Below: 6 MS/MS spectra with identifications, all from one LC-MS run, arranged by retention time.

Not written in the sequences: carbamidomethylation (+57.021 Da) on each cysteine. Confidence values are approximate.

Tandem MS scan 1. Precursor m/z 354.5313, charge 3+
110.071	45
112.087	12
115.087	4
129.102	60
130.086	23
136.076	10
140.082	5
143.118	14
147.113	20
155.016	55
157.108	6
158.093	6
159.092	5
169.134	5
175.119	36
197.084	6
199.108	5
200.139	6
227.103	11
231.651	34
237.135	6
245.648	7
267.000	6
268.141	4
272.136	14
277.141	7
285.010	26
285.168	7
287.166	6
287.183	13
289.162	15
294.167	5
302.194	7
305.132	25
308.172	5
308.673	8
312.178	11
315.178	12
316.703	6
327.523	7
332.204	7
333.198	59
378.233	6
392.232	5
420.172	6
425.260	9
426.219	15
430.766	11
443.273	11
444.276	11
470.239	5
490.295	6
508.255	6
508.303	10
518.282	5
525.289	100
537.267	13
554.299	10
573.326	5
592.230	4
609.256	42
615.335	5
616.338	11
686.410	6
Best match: HRPVM[Oxidation]IHR
Match confidence: highly likely, 90%
Formula: C45H76N18O10S | Monoisotopic mass: 1060.5713 Da | Source protein: Threonine--tRNA ligase (thrS, A0A857DG65)
Labelled peaks:
110.071	45	immonium H
112.087	12	immonium R-NH3
115.087	4	unknown
129.102	60	unknown
130.086	23	unknown
136.076	10	unknown
140.082	5	unknown
143.118	14	unknown
147.113	20	unknown
155.016	55	unknown
157.108	6	y(1)-H2O
158.093	6	y(1)-NH3
159.092	5	unknown
169.134	5	unknown
175.119	36	y(1)
197.084	6	unknown
199.108	5	unknown
200.139	6	unknown
227.103	11	unknown
231.651	34	unknown
237.135	6	b(4)-NH3++
245.648	7	b(4)++
267.000	6	unknown
268.141	4	unknown
272.136	14	unknown
277.141	7	b(2)-NH3
285.010	26	unknown
285.168	7	unknown
287.166	6	unknown
287.183	13	unknown
289.162	15	unknown
294.167	5	b(2)
302.194	7	unknown
305.132	25	unknown
308.172	5	unknown
308.673	8	unknown
312.178	11	y(2)
315.178	12	unknown
316.703	6	unknown
327.523	7	unknown
332.204	7	unknown
333.198	59	p-CH4SO+++
378.233	6	unknown
392.232	5	unknown
420.172	6	unknown
425.260	9	y(3)
426.219	15	unknown
430.766	11	unknown
443.273	11	unknown
444.276	11	unknown
470.239	5	unknown
490.295	6	unknown
508.255	6	unknown
508.303	10	y(4)-CH4SO
518.282	5	unknown
525.289	100	unknown
537.267	13	unknown
554.299	10	unknown
573.326	5	b(5)-CH4SO
592.230	4	unknown
609.256	42	unknown
615.335	5	unknown
616.338	11	unknown
686.410	6	b(6)-CH4SO
Probable second peptide in the scan: RSAKPELEK [z=3] - y(1) 147.113, b(3) 315.178, b(4) 443.273, y(4) 518.282, y(5) 615.335

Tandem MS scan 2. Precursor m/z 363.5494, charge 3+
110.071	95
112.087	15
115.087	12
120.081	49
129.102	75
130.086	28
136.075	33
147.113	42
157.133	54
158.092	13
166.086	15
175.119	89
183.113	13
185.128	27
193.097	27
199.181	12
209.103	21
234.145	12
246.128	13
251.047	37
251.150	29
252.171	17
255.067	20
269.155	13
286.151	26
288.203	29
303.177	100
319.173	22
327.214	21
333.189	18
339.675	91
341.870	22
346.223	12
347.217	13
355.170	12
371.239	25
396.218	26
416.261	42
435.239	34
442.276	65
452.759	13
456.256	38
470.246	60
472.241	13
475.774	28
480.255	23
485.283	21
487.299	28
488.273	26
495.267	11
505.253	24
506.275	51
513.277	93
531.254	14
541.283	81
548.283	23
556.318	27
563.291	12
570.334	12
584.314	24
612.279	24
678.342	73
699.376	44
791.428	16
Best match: IALIHAHGTR
Match confidence: almost certain, 99%
Formula: C48H81N17O12 | Monoisotopic mass: 1087.6251 Da | Source protein: Glycosyltransferase (GQ588_14255, A0A857DMY3)
Labelled peaks:
110.071	95	immonium H
112.087	15	immonium R-NH3
115.087	12	unknown
120.081	49	unknown
129.102	75	unknown
130.086	28	unknown
136.075	33	unknown
147.113	42	unknown
157.133	54	a(2)
158.092	13	y(1)-NH3
166.086	15	unknown
175.119	89	y(1)
183.113	13	unknown
185.128	27	b(2)
193.097	27	unknown
199.181	12	unknown
209.103	21	unknown
234.145	12	unknown
246.128	13	unknown
251.047	37	unknown
251.150	29	unknown
252.171	17	unknown
255.067	20	unknown
269.155	13	unknown
286.151	26	unknown
288.203	29	unknown
303.177	100	unknown
319.173	22	unknown
327.214	21	unknown
333.189	18	y(3)
339.675	91	y(6)++
341.870	22	unknown
346.223	12	unknown
347.217	13	unknown
355.170	12	unknown
371.239	25	unknown
396.218	26	y(7)++
416.261	42	unknown
435.239	34	unknown
442.276	65	unknown
452.759	13	y(8)++
456.256	38	unknown
470.246	60	y(4)
472.241	13	unknown
475.774	28	unknown
480.255	23	unknown
485.283	21	unknown
487.299	28	unknown
488.273	26	y(9)++
495.267	11	unknown
505.253	24	unknown
506.275	51	unknown
513.277	93	unknown
531.254	14	unknown
541.283	81	y(5)
548.283	23	unknown
556.318	27	unknown
563.291	12	unknown
570.334	12	unknown
584.314	24	unknown
612.279	24	unknown
678.342	73	y(6)
699.376	44	unknown
791.428	16	y(7)
Probable second peptide in the scan: RIGEGAAM[Oxidation]IR [z=3] - y(2) 288.203, b(3) 327.214, y(3) 435.239, b(4) 456.256, y(4) 506.275, b(5) 513.277, b(6) 584.314

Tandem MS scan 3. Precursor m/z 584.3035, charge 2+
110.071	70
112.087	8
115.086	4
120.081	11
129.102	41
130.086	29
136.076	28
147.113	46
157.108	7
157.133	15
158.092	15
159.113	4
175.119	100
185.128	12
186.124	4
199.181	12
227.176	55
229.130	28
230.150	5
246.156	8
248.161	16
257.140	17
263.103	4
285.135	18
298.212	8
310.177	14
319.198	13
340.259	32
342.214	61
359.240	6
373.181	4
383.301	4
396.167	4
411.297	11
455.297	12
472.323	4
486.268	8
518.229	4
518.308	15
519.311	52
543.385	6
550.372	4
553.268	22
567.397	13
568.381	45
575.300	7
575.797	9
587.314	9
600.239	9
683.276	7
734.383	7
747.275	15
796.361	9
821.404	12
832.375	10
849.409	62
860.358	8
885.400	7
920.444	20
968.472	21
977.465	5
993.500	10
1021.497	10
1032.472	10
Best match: RSEITFDATK
Match confidence: almost certain, 99%
Formula: C50H82N14O18 | Monoisotopic mass: 1166.5932 Da | Source protein: DNA gyrase subunit A (gyrA, A0A857DF75)
Labelled peaks:
110.071	70	unknown
112.087	8	immonium R-NH3
115.086	4	unknown
120.081	11	immonium F
129.102	41	y(1)-H2O
130.086	29	y(1)-NH3
136.076	28	unknown
147.113	46	y(1)
157.108	7	unknown
157.133	15	unknown
158.092	15	unknown
159.113	4	unknown
175.119	100	unknown
185.128	12	unknown
186.124	4	unknown
199.181	12	unknown
227.176	55	unknown
229.130	28	unknown
230.150	5	y(2)-H2O
246.156	8	unknown
248.161	16	y(2)
257.140	17	unknown
263.103	4	unknown
285.135	18	unknown
298.212	8	unknown
310.177	14	unknown
319.198	13	y(3)
340.259	32	unknown
342.214	61	unknown
359.240	6	unknown
373.181	4	b(3)
383.301	4	unknown
396.167	4	unknown
411.297	11	unknown
455.297	12	unknown
472.323	4	unknown
486.268	8	b(4)
518.229	4	unknown
518.308	15	unknown
519.311	52	unknown
543.385	6	unknown
550.372	4	unknown
553.268	22	unknown
567.397	13	unknown
568.381	45	unknown
575.300	7	p-H2O++
575.797	9	p-H2O++ isotope
587.314	9	b(5)
600.239	9	unknown
683.276	7	unknown
734.383	7	b(6)
747.275	15	unknown
796.361	9	unknown
821.404	12	unknown
832.375	10	b(7)-NH3
849.409	62	b(7)
860.358	8	unknown
885.400	7	unknown
920.444	20	b(8)
968.472	21	unknown
977.465	5	unknown
993.500	10	a(9)
1021.497	10	b(9)
1032.472	10	unknown
Probable second peptide in the scan: HFEEGM[Oxidation]LYK [z=2] - b(2) 285.135, y(2) 310.177, b(5) 600.239, b(6) 747.275, b(7) 860.358, y(7) 885.400, y(8) 1032.472

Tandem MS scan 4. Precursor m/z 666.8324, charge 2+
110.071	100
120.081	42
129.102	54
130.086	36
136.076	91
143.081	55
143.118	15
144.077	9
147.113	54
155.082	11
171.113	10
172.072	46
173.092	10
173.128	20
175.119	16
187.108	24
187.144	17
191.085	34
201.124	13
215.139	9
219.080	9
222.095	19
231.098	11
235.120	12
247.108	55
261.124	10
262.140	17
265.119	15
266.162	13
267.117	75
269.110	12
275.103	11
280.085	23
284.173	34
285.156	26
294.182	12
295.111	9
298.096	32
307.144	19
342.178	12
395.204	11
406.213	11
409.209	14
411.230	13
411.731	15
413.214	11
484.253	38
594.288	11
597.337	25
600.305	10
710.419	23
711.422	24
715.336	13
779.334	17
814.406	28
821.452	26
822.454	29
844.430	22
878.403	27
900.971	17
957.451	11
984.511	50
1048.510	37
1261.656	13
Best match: NGIGIVDM[Oxidation]VENR
Match confidence: highly likely, 90%
Formula: C54H93N17O20S | Monoisotopic mass: 1331.6503 Da | Source protein: Argininosuccinate synthase (argG, A0A857DFM7)
Labelled peaks:
110.071	100	unknown
120.081	42	unknown
129.102	54	unknown
130.086	36	unknown
136.076	91	unknown
143.081	55	unknown
143.118	15	unknown
144.077	9	a(2)
147.113	54	unknown
155.082	11	unknown
171.113	10	unknown
172.072	46	b(2)
173.092	10	unknown
173.128	20	unknown
175.119	16	y(1)
187.108	24	unknown
187.144	17	unknown
191.085	34	unknown
201.124	13	unknown
215.139	9	unknown
219.080	9	unknown
222.095	19	unknown
231.098	11	unknown
235.120	12	unknown
247.108	55	unknown
261.124	10	unknown
262.140	17	unknown
265.119	15	unknown
266.162	13	unknown
267.117	75	unknown
269.110	12	unknown
275.103	11	unknown
280.085	23	unknown
284.173	34	unknown
285.156	26	b(3)
294.182	12	unknown
295.111	9	unknown
298.096	32	unknown
307.144	19	unknown
342.178	12	b(4)
395.204	11	unknown
406.213	11	unknown
409.209	14	unknown
411.230	13	unknown
411.731	15	unknown
413.214	11	unknown
484.253	38	unknown
594.288	11	unknown
597.337	25	unknown
600.305	10	unknown
710.419	23	unknown
711.422	24	unknown
715.336	13	y(6)-CH4SO
779.334	17	y(6)
814.406	28	y(7)-CH4SO
821.452	26	unknown
822.454	29	unknown
844.430	22	unknown
878.403	27	y(7)
900.971	17	unknown
957.451	11	unknown
984.511	50	y(9)-CH4SO
1048.510	37	y(9)
1261.656	13	unknown

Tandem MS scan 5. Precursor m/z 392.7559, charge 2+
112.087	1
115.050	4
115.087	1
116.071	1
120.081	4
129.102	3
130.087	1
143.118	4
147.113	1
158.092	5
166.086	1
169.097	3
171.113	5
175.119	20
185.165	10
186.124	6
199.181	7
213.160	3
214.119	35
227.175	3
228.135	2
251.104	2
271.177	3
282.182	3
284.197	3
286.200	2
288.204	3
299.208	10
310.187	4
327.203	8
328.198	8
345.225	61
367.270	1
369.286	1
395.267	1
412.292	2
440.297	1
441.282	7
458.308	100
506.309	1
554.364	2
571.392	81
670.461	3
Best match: GGVILGIR
Match confidence: almost certain, 99%
Formula: C35H65N11O9 | Monoisotopic mass: 783.4967 Da | Source protein: Signal recognition particle receptor FtsY (ftsY, A0A857DH81)
Labelled peaks:
112.087	1	immonium R-NH3
115.050	4	b(2)
115.087	1	unknown
116.071	1	unknown
120.081	4	unknown
129.102	3	unknown
130.087	1	unknown
143.118	4	int. LG-CO
147.113	1	unknown
158.092	5	y(1)-NH3
166.086	1	unknown
169.097	3	unknown
171.113	5	int. LG
175.119	20	y(1)
185.165	10	int. VI-CO
186.124	6	a(3)
199.181	7	int. IL-CO
213.160	3	int. VI
214.119	35	b(3)
227.175	3	int. IL
228.135	2	unknown
251.104	2	unknown
271.177	3	y(2)-NH3
282.182	3	unknown
284.197	3	int. ILG
286.200	2	y(5)++
288.204	3	y(2)
299.208	10	a(4)
310.187	4	unknown
327.203	8	b(4)
328.198	8	y(3)-NH3
345.225	61	y(3)
367.270	1	unknown
369.286	1	unknown
395.267	1	unknown
412.292	2	unknown
440.297	1	y(4)-H2O
441.282	7	y(4)-NH3
458.308	100	y(4)
506.309	1	unknown
554.364	2	y(5)-NH3
571.392	81	y(5)
670.461	3	y(6)

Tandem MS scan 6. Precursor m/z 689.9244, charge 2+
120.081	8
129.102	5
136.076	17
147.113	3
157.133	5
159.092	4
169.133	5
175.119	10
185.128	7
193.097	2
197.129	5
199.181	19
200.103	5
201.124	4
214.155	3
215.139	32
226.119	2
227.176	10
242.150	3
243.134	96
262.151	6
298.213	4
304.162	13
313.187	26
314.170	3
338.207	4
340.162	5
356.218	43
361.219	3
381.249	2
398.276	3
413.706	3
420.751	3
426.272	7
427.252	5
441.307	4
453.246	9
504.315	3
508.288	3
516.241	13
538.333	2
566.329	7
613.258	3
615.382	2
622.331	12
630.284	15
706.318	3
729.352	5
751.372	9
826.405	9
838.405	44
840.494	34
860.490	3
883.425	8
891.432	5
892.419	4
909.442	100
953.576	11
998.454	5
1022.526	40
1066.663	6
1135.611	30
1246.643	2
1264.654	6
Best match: IAQILPQNIIQK
Match confidence: highly likely, 90%
Formula: C63H111N17O17 | Monoisotopic mass: 1377.8344 Da | Source protein: STAS/SEC14 domain-containing protein (GQ588_11860, A0A857DJ17)
Labelled peaks:
120.081	8	unknown
129.102	5	y(1)-H2O
136.076	17	unknown
147.113	3	y(1)
157.133	5	a(2)
159.092	4	unknown
169.133	5	unknown
175.119	10	unknown
185.128	7	b(2)
193.097	2	unknown
197.129	5	unknown
199.181	19	unknown
200.103	5	unknown
201.124	4	unknown
214.155	3	unknown
215.139	32	unknown
226.119	2	unknown
227.176	10	unknown
242.150	3	unknown
243.134	96	unknown
262.151	6	unknown
298.213	4	unknown
304.162	13	unknown
313.187	26	b(3)
314.170	3	unknown
338.207	4	unknown
340.162	5	unknown
356.218	43	unknown
361.219	3	unknown
381.249	2	unknown
398.276	3	a(4)
413.706	3	unknown
420.751	3	y(7)++
426.272	7	b(4)
427.252	5	unknown
441.307	4	unknown
453.246	9	unknown
504.315	3	unknown
508.288	3	unknown
516.241	13	unknown
538.333	2	unknown
566.329	7	unknown
613.258	3	unknown
615.382	2	y(5)
622.331	12	unknown
630.284	15	unknown
706.318	3	unknown
729.352	5	unknown
751.372	9	unknown
826.405	9	unknown
838.405	44	unknown
840.494	34	y(7)
860.490	3	unknown
883.425	8	unknown
891.432	5	unknown
892.419	4	unknown
909.442	100	unknown
953.576	11	y(8)
998.454	5	unknown
1022.526	40	unknown
1066.663	6	y(9)
1135.611	30	unknown
1246.643	2	unknown
1264.654	6	unknown
Probable second peptide in the scan: IELIASENFVSR [z=2] - y(1) 175.119, b(2) 243.134, y(2) 262.151, b(3) 356.218, y(3) 361.219, y(4) 508.288, y(5) 622.331, y(6) 751.372, y(7) 838.405, y(8) 909.442, y(9) 1022.526, y(10) 1135.611, y(11) 1264.654

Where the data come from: The biological material was derived from Dehalobacter restrictus. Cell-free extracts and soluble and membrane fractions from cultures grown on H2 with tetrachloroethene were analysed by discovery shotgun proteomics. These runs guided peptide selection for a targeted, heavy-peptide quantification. Protease: trypsin. Measured on Orbitrap Exploris 480 (HCD).